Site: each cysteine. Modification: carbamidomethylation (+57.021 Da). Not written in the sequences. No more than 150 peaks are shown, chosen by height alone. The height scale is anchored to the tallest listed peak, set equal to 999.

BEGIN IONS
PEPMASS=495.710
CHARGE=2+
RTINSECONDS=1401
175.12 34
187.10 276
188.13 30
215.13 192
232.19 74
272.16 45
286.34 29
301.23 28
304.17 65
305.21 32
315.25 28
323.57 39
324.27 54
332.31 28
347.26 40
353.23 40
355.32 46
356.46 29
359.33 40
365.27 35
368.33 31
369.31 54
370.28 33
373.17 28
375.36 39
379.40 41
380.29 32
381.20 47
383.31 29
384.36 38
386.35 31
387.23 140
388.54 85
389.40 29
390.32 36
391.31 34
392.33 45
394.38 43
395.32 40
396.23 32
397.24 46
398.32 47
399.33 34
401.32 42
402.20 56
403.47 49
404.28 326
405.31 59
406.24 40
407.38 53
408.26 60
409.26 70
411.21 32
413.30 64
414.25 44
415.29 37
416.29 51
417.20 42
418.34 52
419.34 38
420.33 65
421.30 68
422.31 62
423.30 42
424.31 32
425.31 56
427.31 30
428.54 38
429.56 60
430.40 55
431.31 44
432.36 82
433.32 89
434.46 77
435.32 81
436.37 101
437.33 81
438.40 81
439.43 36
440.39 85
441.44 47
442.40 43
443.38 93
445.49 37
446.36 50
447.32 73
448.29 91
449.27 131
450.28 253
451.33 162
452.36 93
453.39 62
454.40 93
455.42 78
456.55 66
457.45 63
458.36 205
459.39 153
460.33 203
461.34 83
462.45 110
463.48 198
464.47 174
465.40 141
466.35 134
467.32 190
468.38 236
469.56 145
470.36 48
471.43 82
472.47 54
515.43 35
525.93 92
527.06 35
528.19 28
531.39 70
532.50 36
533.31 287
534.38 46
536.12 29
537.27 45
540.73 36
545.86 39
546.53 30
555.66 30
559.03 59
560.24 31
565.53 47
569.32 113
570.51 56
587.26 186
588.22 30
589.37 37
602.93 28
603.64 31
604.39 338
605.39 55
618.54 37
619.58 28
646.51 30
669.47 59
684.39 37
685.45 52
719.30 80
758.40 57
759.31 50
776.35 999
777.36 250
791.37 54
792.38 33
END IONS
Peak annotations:
ion	m/z
a2	187.10
b2	215.13
y2	232.19
b3	272.16
y3	347.26
b4	387.23
y4	404.28
y4 isotope	405.31
y9 2+	438.40
b5	458.36
y5	533.31
y5 isotope	534.38
b6-H2O	569.32
b6-H2O isotope	570.51
b6	587.26
b6 isotope	588.22
y6	604.39
y6 isotope	605.39
y7	719.30
y8-H2O	758.40
y8	776.35
y8 isotope	777.36
Proposed peptide: DVGDAEGDGR
Certainty: 99%
PTMs: none | Monoisotopic mass: 989.4050 Da | Explained intensity: 33% | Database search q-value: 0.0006 | From protein: Splicing factor ptsr1 interacting protein (TCDM_04069, V5B288) | Organism: Trypanosoma cruzi | Neutral mass: 989.405 Da

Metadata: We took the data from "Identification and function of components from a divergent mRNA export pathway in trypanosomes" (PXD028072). Taxonomy: Trypanosoma cruzi Dm28c. Experimental condition: strain: Dm28c; treatment: pull-down bait TcSub2. Protease: trypsin. MS used: LTQ Orbitrap XL ETD. The fragment scans are low resolution (about ±0.5 m/z).